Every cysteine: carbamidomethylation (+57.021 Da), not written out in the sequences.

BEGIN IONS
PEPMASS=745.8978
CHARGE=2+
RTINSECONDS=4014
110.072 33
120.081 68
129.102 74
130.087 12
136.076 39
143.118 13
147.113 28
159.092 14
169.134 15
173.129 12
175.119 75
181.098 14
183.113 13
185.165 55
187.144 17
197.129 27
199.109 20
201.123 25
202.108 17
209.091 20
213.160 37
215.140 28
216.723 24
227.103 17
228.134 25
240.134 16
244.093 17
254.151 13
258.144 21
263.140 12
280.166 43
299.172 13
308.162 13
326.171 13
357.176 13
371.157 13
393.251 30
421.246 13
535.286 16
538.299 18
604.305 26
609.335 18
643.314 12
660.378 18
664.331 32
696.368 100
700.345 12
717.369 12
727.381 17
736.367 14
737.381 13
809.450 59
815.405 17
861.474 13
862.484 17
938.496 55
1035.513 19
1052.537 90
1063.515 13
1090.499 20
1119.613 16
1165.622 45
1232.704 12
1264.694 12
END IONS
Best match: EPVLNEISATYVR - 0.99
Cleavages seen: 9 of 12
Fragment assignments:
- 175.119: y1 +R
- 538.299: y4 +TYV
- 609.335: y5 +A
- 696.368: y6 +S
- 809.450: y7 +I
- 938.496: y8 +E
- 1052.537: y9 +N
- 1165.622: y10 +L
- 1264.694: y11 +V
- 227.103: b2 +EP
- 326.171: b3 +V
- 1035.513: y9-NH3
- 209.091: b2-H2O
- 308.162: b3-H2O
- 421.246: b4-H2O
- 535.286: b5-H2O
- 664.331: b6-H2O
- 199.109: a2
- 737.381: precursor-NH3++
- 169.134: PV-CO internal
- 173.129: IS-CO internal
- 183.113: IS-H2O internal
- 185.165: VL-CO internal
- 197.129: PV internal
- 201.123: IS internal
- 213.160: VL internal
- 228.134: LN internal
- 244.093: NE internal
- 263.140: YV internal
- 357.176: LNE internal
- 136.076: immonium Y

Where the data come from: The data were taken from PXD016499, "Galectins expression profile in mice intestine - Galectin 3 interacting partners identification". The biological material was derived from Mus musculus. Sample details: strain: C57BL/6; material: jejunum enterocytes. Protein cleavage by trypsin. Method used for fragmentation: HCD.